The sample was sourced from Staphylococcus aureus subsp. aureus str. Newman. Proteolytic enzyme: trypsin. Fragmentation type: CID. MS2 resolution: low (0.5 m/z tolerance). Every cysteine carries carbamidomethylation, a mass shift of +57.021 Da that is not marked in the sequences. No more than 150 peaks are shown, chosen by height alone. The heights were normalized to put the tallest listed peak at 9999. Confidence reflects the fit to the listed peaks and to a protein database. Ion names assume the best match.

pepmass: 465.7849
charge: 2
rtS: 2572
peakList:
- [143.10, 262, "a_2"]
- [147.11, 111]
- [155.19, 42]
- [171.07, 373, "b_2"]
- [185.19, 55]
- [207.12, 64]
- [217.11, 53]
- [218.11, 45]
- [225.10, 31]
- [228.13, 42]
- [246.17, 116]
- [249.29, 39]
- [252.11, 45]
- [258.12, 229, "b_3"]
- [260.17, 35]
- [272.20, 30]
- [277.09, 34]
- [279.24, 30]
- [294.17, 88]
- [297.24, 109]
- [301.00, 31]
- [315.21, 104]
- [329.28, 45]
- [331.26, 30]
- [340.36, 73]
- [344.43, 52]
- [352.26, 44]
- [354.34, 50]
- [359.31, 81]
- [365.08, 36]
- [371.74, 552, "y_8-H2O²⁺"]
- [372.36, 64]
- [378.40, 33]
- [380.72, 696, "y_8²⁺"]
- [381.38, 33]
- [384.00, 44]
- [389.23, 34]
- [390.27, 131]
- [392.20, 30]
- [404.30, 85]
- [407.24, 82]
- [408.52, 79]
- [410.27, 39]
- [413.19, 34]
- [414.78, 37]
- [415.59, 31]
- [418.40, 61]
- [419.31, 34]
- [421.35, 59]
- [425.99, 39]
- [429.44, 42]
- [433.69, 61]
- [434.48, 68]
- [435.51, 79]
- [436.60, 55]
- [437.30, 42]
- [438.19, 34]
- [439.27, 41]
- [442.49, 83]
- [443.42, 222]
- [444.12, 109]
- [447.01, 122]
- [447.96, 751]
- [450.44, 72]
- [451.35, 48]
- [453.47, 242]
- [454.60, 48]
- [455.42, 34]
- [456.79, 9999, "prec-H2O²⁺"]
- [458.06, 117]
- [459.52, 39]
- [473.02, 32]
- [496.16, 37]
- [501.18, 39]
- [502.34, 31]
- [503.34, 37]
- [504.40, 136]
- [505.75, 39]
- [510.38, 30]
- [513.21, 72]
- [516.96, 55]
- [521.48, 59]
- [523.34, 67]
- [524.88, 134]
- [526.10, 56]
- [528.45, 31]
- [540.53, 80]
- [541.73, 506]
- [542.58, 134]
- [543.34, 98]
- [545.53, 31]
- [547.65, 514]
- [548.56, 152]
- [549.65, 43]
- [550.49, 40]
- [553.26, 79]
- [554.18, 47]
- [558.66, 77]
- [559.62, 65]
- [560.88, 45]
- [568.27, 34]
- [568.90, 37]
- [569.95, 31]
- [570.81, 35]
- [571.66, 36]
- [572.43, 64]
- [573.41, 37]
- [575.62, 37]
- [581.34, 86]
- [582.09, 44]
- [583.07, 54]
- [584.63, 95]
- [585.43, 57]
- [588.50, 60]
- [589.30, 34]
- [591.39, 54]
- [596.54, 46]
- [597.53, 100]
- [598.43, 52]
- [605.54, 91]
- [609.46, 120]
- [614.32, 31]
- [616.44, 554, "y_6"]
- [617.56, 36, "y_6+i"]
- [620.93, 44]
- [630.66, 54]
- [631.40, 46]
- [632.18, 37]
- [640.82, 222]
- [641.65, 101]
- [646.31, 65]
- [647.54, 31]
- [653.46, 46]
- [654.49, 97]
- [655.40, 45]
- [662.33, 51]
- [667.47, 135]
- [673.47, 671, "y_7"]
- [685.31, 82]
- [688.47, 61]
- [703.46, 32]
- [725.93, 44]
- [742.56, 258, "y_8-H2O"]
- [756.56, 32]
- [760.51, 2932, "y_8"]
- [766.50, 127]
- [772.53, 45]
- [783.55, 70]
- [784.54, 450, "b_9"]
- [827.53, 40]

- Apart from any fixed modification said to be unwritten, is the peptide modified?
  None to report.

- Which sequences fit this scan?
  GLSGGTVIVK
Estimated confidence: 99%

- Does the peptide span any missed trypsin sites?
  No site was missed.

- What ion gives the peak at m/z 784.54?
  The ion at m/z 784.54 is b_9, corresponding to the first 9 residues (GLSGGTVIV), charge 1+.

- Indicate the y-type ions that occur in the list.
  y6, y7 and y8.